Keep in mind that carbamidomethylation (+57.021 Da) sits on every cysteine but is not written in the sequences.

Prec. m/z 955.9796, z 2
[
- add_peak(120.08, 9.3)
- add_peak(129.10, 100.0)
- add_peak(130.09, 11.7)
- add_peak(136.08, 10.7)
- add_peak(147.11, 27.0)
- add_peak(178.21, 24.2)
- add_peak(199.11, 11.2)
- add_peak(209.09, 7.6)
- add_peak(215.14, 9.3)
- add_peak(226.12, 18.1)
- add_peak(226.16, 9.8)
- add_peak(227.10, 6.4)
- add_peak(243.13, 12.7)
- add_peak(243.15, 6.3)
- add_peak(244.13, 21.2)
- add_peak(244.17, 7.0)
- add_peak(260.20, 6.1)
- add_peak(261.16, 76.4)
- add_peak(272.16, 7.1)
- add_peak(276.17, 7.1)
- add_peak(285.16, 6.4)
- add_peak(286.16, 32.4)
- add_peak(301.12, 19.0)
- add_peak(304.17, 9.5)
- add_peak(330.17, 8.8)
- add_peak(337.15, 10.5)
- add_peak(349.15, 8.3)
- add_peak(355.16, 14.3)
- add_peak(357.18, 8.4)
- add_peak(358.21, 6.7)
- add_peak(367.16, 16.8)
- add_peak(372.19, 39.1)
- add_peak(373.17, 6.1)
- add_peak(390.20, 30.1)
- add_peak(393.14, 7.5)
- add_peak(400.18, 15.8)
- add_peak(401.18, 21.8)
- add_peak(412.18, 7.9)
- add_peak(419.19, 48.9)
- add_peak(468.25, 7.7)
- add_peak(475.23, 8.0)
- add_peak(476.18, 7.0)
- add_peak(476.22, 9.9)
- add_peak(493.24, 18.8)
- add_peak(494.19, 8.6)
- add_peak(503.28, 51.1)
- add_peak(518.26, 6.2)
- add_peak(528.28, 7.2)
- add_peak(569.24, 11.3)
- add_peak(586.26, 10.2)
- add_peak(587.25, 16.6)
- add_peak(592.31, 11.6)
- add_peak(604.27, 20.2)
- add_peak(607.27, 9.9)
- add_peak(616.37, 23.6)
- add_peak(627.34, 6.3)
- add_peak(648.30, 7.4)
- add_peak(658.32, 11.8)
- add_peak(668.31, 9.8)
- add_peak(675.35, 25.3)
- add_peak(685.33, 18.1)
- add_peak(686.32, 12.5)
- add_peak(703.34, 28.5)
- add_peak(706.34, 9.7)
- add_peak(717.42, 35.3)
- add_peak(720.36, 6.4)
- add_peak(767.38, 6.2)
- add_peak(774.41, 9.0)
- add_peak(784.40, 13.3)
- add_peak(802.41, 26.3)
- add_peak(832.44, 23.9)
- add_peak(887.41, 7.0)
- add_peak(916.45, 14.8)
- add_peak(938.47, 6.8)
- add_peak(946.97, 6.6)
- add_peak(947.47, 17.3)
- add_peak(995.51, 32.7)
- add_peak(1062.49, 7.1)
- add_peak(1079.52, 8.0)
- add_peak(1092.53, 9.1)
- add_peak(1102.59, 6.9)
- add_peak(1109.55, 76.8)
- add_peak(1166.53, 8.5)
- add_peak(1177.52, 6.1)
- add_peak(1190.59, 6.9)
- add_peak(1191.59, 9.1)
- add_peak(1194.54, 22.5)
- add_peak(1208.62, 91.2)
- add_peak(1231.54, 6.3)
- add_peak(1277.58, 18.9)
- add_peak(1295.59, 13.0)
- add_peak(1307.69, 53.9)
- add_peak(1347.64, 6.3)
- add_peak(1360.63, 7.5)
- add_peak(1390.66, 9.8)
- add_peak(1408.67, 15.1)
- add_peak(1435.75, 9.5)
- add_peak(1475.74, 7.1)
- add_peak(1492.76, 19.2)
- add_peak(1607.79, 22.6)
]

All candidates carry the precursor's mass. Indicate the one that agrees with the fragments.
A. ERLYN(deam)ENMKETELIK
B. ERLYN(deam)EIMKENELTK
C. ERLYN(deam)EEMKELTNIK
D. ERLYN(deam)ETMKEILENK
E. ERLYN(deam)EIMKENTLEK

Choice D, ERLYN(deam)ETMKEILENK.

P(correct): 99%
Peak annotations: y1 (147.11), y2 (261.16), y3 (390.20), y4 (503.28), y5 (616.37), b2 (286.16), b10 (1295.59), b10++ (648.30), b11 (1408.67), y1-H2O (129.10), y1-NH3 (130.09), y2-H2O (243.15), y2-NH3 (244.13), y3-H2O (372.19), y3-NH3 (373.17), y13-H2O (1607.79), b10-H2O (1277.58), b11-H2O (1390.66), parent-H2O++ (946.97), parent-NH3++ (947.47), LEN internal (357.18), Imm-Y (136.08)